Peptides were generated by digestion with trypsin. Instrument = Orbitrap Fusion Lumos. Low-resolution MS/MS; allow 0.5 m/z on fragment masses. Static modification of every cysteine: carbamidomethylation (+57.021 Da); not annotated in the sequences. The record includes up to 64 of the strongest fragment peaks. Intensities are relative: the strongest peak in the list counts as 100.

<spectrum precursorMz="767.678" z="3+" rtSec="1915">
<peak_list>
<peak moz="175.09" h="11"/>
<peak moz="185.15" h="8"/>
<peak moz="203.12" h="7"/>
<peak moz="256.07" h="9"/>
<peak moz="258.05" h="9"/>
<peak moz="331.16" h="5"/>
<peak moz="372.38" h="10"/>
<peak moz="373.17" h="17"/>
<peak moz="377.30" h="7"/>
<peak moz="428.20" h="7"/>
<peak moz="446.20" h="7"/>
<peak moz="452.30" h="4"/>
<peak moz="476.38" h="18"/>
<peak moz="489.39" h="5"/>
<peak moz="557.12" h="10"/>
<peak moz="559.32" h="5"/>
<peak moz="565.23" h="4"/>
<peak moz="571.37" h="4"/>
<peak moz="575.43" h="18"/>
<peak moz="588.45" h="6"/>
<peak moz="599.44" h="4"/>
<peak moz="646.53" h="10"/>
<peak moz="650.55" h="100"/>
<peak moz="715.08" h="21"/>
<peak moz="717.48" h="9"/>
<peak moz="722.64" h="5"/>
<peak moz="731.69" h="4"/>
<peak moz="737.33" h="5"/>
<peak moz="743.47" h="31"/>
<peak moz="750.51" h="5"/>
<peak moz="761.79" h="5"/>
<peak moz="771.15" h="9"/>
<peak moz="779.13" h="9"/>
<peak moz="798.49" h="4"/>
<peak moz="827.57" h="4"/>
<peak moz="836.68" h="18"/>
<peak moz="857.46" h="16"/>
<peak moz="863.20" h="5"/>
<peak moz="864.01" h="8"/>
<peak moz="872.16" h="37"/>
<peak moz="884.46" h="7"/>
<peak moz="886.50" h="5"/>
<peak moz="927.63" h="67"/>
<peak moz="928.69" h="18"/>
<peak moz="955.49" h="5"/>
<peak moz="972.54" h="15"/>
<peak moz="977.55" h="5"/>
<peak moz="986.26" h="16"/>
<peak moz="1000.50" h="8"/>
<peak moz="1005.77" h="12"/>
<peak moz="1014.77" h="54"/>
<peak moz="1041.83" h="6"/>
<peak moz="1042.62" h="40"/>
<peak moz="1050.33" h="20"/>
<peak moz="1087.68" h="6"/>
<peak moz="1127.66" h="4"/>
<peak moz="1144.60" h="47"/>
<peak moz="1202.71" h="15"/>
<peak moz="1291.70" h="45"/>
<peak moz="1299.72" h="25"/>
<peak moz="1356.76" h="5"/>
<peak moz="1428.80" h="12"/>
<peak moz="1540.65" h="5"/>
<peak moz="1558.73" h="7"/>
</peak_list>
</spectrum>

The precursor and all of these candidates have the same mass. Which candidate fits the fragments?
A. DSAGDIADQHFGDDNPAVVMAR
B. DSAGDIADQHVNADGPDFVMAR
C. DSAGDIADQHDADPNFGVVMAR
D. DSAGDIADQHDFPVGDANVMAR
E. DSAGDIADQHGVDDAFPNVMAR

Pick A, DSAGDIADQHFGDDNPAVVMAR.

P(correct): 0.99
Marked peaks: y3 +MAR at 377.30, y4 +V at 476.38, y5 +V at 575.43, y7 +PA at 743.47, y7++ at 372.38, y8 +N at 857.46, y9 +D at 972.54, y10 +D at 1087.68, y11 +G at 1144.60, y12 +F at 1291.70, y13 +H at 1428.80, y13++ at 715.08, y14++ +Q at 779.13, y15++ +D at 836.68, y16++ +A at 872.16, y18++ +DI at 986.26, y19++ +G at 1014.77, y20++ +A at 1050.33, b2 +DS at 203.12, b4 +AG at 331.16, b5 +D at 446.20, b6 +I at 559.32, b8++ +AD at 373.17, b15 at 1558.73, b17++ +PA at 864.01, y9-NH3 at 955.49, y11-NH3 at 1127.66, y15-H2O++ at 827.57, y19-H2O++ at 1005.77, b2-H2O at 185.15, b3-H2O at 256.07, b5-H2O at 428.20, b15-H2O at 1540.65, b15-H2O++ at 771.15, y1 or a2 at 175.09, y6 or y12++ at 646.53, precursor-H2O+++ at 761.79